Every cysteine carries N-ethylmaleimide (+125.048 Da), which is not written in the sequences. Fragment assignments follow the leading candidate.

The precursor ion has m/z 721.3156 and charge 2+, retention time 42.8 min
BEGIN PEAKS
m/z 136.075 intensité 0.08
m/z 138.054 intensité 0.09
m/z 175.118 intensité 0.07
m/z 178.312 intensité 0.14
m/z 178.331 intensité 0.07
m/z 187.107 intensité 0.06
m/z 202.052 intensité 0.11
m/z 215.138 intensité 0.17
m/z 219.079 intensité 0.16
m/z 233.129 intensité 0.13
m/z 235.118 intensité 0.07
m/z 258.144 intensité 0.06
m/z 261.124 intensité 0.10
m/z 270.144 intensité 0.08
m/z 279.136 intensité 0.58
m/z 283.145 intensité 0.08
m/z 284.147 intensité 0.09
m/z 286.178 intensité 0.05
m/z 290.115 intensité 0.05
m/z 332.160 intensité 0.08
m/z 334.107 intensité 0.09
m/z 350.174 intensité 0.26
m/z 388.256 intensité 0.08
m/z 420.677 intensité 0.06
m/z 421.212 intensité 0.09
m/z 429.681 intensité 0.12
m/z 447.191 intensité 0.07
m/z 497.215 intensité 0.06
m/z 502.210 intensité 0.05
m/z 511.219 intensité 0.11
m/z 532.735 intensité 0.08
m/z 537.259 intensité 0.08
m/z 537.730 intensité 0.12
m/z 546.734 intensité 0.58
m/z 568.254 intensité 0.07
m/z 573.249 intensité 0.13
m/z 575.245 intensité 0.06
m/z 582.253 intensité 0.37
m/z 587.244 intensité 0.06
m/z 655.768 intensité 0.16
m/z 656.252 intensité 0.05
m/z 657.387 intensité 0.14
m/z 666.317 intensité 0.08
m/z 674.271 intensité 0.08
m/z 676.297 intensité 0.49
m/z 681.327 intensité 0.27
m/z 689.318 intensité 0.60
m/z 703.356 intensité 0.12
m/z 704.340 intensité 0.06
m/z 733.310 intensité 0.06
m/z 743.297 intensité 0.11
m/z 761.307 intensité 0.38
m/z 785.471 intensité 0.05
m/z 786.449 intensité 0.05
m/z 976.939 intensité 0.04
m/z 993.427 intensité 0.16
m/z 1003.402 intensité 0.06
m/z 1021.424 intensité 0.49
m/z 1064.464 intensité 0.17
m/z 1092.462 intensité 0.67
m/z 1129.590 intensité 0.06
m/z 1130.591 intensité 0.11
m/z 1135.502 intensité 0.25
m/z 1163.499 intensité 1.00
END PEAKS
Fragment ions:
279.136 → y2 +M(+15.99)L
350.174 → y3 +A
421.212 → y4 +A
681.327 → y6 +PY
587.244 → b5
674.271 → b6 +S
761.307 → b7 +S
429.681 → b8++ +P
1021.424 → b9 +Y
511.219 → b9++
1092.462 → b10 +A
546.734 → b10++
1163.499 → b11 +A
582.253 → b11++
655.768 → b12++ +M(+15.99)
215.138 → y2-CH4SO
286.178 → y3-CH4SO
743.297 → b7-H2O
420.677 → b8-H2O++
1003.402 → b9-H2O
502.210 → b9-H2O++
537.730 → b10-H2O++
573.249 → b11-H2O++
733.310 → a7
993.427 → a9
1064.464 → a10
1135.502 → a11
689.318 → parent-CH4SO++
219.079 → internal-AM(+15.99)
233.129 → internal-PY-CO
261.124 → internal-PY
290.115 → internal-AAM(+15.99)
332.160 → internal-PYA
136.075 → imm(Y)
Suggested sequence: ADRDESSPYAAM(+15.99)L (confidence 0.99)
Modified residues: oxidation on M12
Elemental formula: C59H92N16O24S
Monoisotopic mass: 1440.6191 Da
Precursor error: -1.7 ppm
Cleavages seen: 8 of 12
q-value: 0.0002

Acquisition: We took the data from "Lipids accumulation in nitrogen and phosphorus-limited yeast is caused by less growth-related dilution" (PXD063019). The study's record names Yarrowia lipolytica and Rhodotorula toruloides. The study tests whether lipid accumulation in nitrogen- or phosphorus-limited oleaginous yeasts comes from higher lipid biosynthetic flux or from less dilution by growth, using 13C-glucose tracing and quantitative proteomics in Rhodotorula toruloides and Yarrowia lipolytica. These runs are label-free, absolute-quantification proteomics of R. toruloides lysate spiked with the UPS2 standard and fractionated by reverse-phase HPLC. The sample: strain: IFO0880; material: cells; method: label-free data-dependent acquisition, Orbitrap Fusion Lumos. The protein sample was treated with trypsin for digestion. Fragment ions were generated by HCD.